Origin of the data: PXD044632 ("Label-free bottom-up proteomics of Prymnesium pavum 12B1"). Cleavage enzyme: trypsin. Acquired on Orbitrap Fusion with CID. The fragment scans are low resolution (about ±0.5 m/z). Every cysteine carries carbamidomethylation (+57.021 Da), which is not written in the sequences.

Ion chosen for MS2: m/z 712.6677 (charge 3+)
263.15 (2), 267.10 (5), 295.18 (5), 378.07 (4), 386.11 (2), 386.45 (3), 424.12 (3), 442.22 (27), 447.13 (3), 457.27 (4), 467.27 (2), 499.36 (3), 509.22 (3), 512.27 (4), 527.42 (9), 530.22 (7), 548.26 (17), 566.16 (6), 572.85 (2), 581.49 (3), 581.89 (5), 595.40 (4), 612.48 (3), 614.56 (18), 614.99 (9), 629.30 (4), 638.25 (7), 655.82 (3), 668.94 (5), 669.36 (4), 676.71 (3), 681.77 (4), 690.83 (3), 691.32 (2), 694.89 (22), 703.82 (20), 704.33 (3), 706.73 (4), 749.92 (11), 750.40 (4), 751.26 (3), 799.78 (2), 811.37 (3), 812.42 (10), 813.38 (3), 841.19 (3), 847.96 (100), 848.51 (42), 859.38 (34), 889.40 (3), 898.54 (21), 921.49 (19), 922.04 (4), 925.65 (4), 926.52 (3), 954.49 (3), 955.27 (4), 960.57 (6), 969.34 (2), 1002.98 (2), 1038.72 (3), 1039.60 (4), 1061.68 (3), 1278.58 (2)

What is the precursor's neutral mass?
2134.981 Da, the result of (m/z minus 1.00728) times 3.

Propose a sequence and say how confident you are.
MYM[Oxidation]PVPSFNVINGGSHAGNK (confidence 98%)

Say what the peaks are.
a2	267.10
b2	295.18
b3	442.22
y11++	527.42
y6-H2O	595.40
y18+++	614.99
b5	638.25
y15++	749.92
y17++	847.96
y18++	921.49
y10	954.49
b8	969.34

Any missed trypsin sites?
None were missed.

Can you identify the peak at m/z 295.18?
The peak at m/z 295.18 comes from b2, that is, the first 2 residues (MY), charge 1+.

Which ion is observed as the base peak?
The annotation at m/z 847.96 is y17++, which stands for the last 17 residues (PVPSFNVINGGSHAGNK), charge 2+.

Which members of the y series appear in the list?
y10, y11, y15, y17 and y18.